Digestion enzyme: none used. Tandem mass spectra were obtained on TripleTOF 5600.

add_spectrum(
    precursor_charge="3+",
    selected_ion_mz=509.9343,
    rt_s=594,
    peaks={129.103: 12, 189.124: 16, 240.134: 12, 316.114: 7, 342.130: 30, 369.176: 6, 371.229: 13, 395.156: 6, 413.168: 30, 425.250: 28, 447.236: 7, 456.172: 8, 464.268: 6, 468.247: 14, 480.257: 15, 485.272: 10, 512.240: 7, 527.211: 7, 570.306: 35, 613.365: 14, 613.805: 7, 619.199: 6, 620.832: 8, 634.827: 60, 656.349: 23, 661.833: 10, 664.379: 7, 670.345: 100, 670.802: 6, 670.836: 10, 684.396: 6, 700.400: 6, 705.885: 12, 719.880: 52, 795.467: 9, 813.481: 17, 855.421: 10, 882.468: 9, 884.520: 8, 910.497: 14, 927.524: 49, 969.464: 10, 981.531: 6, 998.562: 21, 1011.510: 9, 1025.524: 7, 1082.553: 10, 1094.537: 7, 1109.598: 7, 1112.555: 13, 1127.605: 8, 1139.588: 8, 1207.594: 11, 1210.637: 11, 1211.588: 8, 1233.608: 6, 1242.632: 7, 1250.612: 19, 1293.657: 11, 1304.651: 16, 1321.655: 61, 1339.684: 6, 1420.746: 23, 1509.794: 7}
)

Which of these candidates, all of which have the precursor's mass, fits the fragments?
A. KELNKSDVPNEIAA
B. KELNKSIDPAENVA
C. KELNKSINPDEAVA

Answer C: KELNKSINPDEAVA.

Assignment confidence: 99%
Labelled peaks:
mz,ion
189.12,y2
371.23,b3
485.27,b4
613.37,b5
700.40,b6
813.48,b7
927.52,b8
464.27,b8^2
570.31,b10^2
634.83,b11^2
1339.68,b12
670.35,b12^2
719.88,b13^2
1025.52,y10-18
240.13,b2-18
468.25,b4-17
795.47,b7-18
910.50,b8-17
661.83,b12-17^2
1420.75,b13-18
316.11,DEA internal
342.13,PDE internal
413.17,PDEA internal
456.17,NPDE internal
512.24,PDEAV internal
670.84,b12^2 isotope